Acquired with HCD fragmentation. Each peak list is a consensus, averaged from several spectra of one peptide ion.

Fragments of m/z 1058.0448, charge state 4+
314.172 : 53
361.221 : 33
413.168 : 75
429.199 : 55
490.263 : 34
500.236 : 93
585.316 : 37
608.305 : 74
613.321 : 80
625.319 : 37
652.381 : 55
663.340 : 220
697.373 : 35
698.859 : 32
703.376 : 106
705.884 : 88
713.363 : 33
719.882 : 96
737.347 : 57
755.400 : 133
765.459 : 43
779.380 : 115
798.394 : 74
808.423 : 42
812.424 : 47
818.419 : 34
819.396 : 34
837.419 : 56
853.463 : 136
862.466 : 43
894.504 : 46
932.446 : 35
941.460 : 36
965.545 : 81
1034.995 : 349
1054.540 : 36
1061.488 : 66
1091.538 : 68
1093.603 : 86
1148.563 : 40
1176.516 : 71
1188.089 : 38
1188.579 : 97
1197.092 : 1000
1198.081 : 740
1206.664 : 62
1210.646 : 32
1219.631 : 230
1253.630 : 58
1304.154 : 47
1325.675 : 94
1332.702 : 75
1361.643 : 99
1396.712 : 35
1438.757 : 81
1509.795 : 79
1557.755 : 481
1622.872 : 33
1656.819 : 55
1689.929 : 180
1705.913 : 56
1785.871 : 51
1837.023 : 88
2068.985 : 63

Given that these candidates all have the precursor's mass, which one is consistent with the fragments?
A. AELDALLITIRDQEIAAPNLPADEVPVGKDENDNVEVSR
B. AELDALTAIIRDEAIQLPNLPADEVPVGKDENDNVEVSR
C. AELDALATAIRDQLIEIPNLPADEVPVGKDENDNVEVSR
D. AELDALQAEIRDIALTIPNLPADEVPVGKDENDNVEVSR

D
Matching the b and y ions to the spectrum gives 23 for A, 25 for B, 25 for C and 36 for D.

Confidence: 99%
Annotation:
* 1197.09 = y22(2+)
* 1557.76 = y14
* 1035.00 = y19(2+)
* 663.34 = b12(2+)
* 853.46 = b16-H2O(2+)
* 755.40 = b14(2+)
* 779.38 = y14(2+)
* 703.38 = y6
* 1361.64 = y12
* 1188.58 = y22-NH3(2+)
* 719.88 = b13(2+)
* 1325.68 = b12
* 500.24 = b5
* 1837.02 = b17
* 1438.76 = b13
* 613.32 = b6
* 1509.80 = b14
* 413.17 = int PADE
* 608.31 = int PNLPAD
* 798.39 = y22(3+)
* 1176.52 = y10
* 1091.54 = y20(2+)
* 1061.49 = y9
* 2068.99 = y19
* 1253.63 = y23(2+)
* 1705.91 = b16-H2O
* 1656.82 = y15
* 429.20 = b4
* 314.17 = b3
* 1785.87 = y16
* 812.42 = b8
* 1304.15 = y24(2+)
* 862.47 = b16(2+)
* 1148.56 = y21(2+)
* 1188.09 = y22-H2O(2+)
* 1054.54 = b10
* 941.46 = b9
* 932.45 = y8
* 490.26 = y4
* 361.22 = y3
* 1622.87 = b15
* 1210.65 = b11